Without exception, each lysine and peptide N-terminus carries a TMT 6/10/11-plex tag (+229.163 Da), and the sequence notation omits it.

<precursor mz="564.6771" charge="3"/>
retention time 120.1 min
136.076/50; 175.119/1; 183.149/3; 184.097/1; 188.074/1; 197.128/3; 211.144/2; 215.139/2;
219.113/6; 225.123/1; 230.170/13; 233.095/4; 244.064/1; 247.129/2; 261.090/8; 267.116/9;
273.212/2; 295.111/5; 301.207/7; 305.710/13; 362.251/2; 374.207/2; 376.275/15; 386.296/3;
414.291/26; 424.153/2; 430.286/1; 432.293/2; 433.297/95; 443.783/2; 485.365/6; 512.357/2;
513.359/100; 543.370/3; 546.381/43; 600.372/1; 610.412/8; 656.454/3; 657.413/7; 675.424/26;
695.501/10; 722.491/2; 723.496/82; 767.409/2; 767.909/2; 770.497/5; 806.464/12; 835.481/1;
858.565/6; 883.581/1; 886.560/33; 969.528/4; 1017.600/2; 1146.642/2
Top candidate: ALVPIYMELGK (almost certain, 99%)
PTMs: only the fixed ones | Theoretical neutral mass: 1691.0097 Da | Mass error: -0.2 ppm | Intensity explained: 91% | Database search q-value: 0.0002 | From protein: GH09761p (Dmel\CG11892, Q7K025)
Fragment annotation: [(136.076, "Imm-Y"), (183.149, "internal PI-28"), (197.128, "internal VP"), (211.144, "internal PI"), (230.170, "tag ion"), (233.095, "internal ME-28"), (261.090, "internal ME"), (267.116, "internal YM-28"), (273.212, "a_1"), (295.111, "internal YM"), (301.207, "b_1"), (374.207, "internal PIY"), (376.275, "y_1"), (386.296, "a_2"), (414.291, "b_2"), (424.153, "internal YME"), (433.297, "y_2"), (485.365, "a_3"), (513.359, "b_3"), (546.381, "y_3"), (610.412, "b_4"), (657.413, "y_4-18"), (675.424, "y_4"), (695.501, "a_5"), (723.496, "b_5"), (806.464, "y_5"), (858.565, "a_6"), (886.560, "b_6"), (969.528, "y_6"), (1017.600, "b_7"), (1146.642, "b_8")]

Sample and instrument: Organism of origin: Drosophila melanogaster. Experimental condition: run type: fraction series; strain: w1118; material: thorax (skeletal muscle), male; mixed conditions: age 1 week and 8 weeks; fraction: 13. The digest was prepared with trypsin. Note that the data were acquired on Orbitrap Fusion with HCD fragmentation.